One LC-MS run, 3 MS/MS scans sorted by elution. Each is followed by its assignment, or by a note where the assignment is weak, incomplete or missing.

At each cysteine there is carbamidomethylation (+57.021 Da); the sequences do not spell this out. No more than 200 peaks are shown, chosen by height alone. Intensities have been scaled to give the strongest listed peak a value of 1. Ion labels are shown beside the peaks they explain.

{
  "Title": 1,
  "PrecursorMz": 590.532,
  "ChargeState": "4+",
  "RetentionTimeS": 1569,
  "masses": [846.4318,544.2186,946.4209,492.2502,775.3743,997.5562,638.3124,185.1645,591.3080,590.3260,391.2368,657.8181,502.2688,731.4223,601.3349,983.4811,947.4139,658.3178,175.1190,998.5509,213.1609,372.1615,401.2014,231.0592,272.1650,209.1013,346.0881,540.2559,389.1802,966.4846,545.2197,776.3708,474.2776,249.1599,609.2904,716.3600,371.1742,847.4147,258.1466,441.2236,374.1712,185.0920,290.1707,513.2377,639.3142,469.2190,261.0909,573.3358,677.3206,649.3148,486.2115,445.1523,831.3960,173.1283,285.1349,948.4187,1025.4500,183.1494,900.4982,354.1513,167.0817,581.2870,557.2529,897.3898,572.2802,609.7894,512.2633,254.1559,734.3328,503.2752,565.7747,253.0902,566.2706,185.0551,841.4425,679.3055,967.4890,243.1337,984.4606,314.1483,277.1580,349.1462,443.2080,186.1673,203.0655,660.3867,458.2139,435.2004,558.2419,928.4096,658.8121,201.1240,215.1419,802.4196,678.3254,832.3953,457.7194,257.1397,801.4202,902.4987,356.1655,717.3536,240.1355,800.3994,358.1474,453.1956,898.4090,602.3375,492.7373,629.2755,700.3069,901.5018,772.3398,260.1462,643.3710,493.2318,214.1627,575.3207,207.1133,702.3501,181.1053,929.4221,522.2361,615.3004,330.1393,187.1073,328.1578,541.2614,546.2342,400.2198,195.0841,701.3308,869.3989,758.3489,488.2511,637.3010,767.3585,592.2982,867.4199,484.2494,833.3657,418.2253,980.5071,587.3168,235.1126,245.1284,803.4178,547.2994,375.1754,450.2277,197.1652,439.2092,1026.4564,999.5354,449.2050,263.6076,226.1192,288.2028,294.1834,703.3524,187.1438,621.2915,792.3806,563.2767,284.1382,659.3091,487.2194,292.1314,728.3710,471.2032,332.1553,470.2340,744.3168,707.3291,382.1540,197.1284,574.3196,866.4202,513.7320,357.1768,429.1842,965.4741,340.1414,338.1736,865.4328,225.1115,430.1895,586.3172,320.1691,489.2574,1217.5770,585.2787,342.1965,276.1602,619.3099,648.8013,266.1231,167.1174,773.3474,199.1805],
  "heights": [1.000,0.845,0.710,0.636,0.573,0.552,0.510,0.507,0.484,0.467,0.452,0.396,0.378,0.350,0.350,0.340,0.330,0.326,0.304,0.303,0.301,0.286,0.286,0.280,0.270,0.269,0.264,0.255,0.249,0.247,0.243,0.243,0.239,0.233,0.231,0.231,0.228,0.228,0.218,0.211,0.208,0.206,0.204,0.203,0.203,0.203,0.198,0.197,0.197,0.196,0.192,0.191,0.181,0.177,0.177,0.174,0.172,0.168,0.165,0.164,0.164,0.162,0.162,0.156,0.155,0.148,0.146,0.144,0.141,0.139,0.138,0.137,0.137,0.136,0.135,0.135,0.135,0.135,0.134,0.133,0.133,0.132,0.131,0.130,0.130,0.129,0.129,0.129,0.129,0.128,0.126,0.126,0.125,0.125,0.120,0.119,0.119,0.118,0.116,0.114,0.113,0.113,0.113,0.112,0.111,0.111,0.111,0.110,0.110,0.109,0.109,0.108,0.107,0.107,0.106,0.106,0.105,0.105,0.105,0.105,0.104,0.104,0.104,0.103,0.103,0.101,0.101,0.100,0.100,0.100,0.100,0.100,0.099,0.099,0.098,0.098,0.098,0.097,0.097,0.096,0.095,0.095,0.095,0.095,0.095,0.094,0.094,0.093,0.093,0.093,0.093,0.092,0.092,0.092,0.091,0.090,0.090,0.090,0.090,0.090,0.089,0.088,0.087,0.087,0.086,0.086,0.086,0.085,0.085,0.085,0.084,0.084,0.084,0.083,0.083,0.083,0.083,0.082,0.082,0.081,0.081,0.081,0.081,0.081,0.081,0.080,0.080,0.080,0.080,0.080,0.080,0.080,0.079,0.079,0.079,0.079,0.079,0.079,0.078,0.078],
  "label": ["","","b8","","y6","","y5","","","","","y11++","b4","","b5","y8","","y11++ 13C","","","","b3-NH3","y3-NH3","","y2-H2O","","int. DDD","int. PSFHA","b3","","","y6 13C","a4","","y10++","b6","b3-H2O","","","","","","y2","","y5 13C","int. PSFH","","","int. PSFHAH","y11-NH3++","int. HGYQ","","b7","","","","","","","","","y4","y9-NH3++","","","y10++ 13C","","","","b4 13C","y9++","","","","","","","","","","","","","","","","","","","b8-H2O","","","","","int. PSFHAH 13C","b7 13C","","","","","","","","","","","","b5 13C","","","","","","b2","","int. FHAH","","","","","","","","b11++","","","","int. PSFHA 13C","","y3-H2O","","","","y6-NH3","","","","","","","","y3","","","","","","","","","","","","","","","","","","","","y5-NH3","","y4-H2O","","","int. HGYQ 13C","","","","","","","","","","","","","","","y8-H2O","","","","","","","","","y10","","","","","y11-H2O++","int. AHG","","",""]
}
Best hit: KMEIVDDDVPSFHAHGYQE(+14.02)K
Est. probability: 0.90

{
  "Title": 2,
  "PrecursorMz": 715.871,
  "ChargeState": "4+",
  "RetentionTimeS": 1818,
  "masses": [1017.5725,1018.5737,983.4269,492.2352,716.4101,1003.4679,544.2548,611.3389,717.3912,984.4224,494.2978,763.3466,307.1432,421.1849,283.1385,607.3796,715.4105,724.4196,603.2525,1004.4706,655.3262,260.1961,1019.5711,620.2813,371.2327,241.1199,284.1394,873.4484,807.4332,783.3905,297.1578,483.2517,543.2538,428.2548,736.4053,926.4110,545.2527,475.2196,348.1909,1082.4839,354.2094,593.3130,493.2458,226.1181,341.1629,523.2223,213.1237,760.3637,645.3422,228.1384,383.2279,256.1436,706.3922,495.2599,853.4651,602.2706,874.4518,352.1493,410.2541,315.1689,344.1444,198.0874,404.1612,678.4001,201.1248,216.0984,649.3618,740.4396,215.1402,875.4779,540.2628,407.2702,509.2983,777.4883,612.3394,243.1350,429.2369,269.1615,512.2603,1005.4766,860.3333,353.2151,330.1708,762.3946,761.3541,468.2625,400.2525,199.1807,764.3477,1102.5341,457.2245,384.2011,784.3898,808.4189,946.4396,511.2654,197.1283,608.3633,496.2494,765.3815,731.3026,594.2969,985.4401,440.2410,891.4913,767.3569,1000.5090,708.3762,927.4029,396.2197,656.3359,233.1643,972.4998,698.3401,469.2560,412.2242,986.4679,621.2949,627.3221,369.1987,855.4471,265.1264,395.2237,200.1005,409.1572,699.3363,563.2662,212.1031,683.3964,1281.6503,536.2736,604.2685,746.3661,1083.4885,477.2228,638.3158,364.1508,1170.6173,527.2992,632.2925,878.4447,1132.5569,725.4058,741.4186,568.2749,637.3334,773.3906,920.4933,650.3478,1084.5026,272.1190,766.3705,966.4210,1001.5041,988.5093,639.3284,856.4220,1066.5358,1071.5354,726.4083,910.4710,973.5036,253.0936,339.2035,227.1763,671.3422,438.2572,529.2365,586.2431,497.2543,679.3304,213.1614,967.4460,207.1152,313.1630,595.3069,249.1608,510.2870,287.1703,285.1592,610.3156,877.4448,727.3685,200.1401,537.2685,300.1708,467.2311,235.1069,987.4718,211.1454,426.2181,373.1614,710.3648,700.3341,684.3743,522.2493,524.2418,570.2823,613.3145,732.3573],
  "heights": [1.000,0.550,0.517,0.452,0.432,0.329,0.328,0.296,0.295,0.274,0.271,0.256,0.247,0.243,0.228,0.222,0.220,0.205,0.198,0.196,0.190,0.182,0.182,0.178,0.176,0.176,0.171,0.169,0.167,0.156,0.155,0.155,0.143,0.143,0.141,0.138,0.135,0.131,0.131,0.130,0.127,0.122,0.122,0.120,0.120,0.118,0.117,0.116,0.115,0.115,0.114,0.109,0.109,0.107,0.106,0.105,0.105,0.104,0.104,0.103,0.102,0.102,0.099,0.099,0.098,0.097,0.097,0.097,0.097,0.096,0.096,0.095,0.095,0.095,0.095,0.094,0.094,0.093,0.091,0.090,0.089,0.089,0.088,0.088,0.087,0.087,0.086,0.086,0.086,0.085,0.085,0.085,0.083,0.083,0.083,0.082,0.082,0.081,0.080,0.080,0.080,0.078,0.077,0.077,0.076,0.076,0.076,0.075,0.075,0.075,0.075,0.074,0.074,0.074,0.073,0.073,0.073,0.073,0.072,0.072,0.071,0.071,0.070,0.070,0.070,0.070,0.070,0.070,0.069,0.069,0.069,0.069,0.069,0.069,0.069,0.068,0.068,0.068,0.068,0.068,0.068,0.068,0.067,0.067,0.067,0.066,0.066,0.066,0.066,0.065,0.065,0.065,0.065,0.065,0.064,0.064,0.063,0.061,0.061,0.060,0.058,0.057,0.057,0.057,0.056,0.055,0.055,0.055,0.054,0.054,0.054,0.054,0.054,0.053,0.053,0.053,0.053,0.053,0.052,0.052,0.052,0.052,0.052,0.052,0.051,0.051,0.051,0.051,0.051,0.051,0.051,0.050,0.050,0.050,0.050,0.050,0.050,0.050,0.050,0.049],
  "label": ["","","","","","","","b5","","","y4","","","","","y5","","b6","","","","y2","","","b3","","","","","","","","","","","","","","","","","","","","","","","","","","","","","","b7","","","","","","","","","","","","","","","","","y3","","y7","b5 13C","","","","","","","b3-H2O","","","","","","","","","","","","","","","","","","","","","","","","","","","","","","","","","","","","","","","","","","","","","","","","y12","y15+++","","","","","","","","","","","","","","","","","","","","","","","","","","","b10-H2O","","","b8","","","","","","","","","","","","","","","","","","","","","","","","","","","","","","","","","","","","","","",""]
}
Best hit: KIEPE(+14.02)LEGSSAVTSHDSSTNGLISFIK
Est. probability: 0.35

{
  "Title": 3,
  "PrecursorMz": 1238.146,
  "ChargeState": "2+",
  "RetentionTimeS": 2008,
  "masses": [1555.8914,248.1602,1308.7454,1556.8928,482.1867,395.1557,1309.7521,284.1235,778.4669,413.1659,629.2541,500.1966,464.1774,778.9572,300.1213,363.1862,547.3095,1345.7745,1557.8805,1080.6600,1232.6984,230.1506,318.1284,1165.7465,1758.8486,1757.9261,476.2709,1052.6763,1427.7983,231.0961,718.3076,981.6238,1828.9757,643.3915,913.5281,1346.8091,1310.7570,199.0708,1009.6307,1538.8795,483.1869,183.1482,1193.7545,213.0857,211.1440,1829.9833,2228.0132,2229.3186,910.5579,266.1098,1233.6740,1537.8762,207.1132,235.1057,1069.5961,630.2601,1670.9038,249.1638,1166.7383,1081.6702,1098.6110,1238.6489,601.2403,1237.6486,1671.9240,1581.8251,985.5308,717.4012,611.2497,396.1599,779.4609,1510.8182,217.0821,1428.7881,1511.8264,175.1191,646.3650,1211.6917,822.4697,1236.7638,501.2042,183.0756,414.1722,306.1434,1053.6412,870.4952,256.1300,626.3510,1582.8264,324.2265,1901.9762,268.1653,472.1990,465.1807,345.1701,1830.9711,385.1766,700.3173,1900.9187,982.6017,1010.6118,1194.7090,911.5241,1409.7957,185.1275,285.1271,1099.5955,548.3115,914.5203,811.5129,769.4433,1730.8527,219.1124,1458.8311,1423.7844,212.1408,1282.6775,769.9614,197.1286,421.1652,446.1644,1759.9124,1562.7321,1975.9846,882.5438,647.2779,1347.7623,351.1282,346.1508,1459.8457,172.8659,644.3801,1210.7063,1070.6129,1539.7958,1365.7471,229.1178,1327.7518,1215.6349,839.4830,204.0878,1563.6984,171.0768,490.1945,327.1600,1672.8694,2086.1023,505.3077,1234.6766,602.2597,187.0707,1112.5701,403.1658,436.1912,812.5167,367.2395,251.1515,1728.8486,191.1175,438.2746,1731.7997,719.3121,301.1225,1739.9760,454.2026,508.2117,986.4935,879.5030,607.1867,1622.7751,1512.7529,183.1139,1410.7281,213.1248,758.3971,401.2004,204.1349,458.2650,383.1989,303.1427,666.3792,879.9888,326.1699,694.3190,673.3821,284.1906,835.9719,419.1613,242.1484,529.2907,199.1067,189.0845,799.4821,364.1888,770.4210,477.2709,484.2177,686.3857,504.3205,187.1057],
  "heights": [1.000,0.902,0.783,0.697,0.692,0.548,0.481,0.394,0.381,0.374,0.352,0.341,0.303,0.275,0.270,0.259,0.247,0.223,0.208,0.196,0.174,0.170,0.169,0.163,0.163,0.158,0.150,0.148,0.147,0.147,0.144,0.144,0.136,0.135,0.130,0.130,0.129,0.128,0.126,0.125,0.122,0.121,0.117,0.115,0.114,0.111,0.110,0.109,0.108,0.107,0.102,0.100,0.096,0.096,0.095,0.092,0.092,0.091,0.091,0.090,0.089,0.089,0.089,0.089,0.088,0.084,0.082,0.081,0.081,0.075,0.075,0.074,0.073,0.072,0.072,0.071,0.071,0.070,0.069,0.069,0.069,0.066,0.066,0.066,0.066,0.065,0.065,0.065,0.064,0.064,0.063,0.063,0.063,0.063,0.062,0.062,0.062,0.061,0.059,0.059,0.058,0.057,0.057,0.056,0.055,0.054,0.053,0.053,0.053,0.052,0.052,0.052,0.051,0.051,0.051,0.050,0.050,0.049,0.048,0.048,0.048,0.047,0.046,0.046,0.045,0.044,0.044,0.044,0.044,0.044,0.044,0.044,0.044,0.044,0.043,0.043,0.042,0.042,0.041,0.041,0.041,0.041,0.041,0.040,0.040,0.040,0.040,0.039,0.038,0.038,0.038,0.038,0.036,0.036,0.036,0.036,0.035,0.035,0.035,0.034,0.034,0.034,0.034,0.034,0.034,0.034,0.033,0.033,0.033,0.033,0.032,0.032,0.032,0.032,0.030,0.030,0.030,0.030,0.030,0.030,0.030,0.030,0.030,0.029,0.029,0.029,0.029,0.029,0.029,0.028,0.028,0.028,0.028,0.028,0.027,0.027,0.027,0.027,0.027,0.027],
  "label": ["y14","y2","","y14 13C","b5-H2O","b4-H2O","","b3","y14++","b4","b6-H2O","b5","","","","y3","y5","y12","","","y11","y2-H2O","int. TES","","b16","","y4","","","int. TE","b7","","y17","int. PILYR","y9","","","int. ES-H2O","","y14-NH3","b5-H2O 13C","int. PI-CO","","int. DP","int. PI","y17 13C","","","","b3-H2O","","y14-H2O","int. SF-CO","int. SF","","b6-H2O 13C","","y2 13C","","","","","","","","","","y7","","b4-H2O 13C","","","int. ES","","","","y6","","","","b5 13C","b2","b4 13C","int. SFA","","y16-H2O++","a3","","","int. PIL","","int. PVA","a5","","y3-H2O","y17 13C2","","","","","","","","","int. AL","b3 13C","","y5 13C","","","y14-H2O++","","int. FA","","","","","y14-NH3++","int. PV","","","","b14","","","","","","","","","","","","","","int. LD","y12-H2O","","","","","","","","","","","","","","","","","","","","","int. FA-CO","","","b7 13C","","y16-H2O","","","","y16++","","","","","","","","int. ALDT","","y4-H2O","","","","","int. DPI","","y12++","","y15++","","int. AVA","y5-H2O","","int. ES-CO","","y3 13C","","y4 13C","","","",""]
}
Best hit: (-18.01)-EATESFASDPILYRPVAVALDTK
Est. probability: 0.75

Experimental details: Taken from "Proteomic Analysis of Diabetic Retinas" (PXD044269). This one is from Mus musculus. The study asks how diabetes changes the retinal proteome and O-glycoproteome in mice. Retinas from streptozotocin-induced diabetic and vehicle-treated control mice were taken 12 weeks after injection and analysed by global GeLC-MS/MS proteomics, with a separate O-glycan enriched workflow. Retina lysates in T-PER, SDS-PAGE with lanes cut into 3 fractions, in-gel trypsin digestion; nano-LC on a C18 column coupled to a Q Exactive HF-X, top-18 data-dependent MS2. Sample details: strain: C57BL/6J; material: retina; extract: global proteome (no glycan enrichment). Proteins were subjected to digestion with trypsin. The fragments were produced by HCD.